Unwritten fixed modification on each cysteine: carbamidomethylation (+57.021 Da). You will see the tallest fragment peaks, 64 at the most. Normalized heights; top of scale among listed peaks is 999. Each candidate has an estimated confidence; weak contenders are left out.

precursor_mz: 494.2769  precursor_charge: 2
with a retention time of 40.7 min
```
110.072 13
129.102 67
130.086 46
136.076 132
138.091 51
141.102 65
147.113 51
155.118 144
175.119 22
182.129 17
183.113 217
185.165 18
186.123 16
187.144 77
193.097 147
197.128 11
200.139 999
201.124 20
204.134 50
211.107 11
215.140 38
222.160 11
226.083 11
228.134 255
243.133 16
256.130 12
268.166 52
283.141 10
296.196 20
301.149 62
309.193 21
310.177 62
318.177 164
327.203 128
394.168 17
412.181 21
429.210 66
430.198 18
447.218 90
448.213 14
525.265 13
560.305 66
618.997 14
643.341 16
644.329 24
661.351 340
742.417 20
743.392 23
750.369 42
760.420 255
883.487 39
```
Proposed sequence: NLVTLENGK
Conf.: 99%
Modifications: none
Theoretical neutral mass: 986.5397 Da
Explained intensity: 78%
From protein: CD40 ligand (CD40LG, P29965)
Location: 151-159
Precursor neutral mass: 986.539 Da
Residues whose order the peaks leave open: N1-L2
Explained peaks:
```
110.072 13 [?]
129.102 67 [y1-H2O]
130.086 46 [y1-NH3]
136.076 132 [?]
138.091 51 [?]
141.102 65 [?]
147.113 51 [y1]
155.118 144 [?]
175.119 22 [?]
182.129 17 [?]
183.113 217 [int. VT-H2O]
185.165 18 [?]
186.123 16 [y2-H2O]
187.144 77 [int. TL-CO]
193.097 147 [?]
197.128 11 [int. TL-H2O]
200.139 999 [a2]
201.124 20 [int. VT]
204.134 50 [y2]
211.107 11 [b2-NH3]
215.140 38 [int. TL]
222.160 11 [?]
226.083 11 [?]
228.134 255 [b2]
243.133 16 [int. LE]
256.130 12 [?]
268.166 52 [?]
283.141 10 [?]
296.196 20 [?]
301.149 62 [y3-NH3]
309.193 21 [b3-H2O]
310.177 62 [b3-NH3]
318.177 164 [y3]
327.203 128 [b3]
394.168 17 [?]
412.181 21 [?]
429.210 66 [y4-H2O]
430.198 18 [y4-NH3]
447.218 90 [y4]
448.213 14 [?]
525.265 13 [?]
560.305 66 [y5]
618.997 14 [?]
643.341 16 [y6-H2O]
644.329 24 [y6-NH3]
661.351 340 [y6]
742.417 20 [?]
743.392 23 [y7-NH3]
750.369 42 [?]
760.420 255 [y7]
883.487 39 [?]
```

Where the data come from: The sample was obtained from Homo sapiens. Spectra were acquired by HCD fragmentation.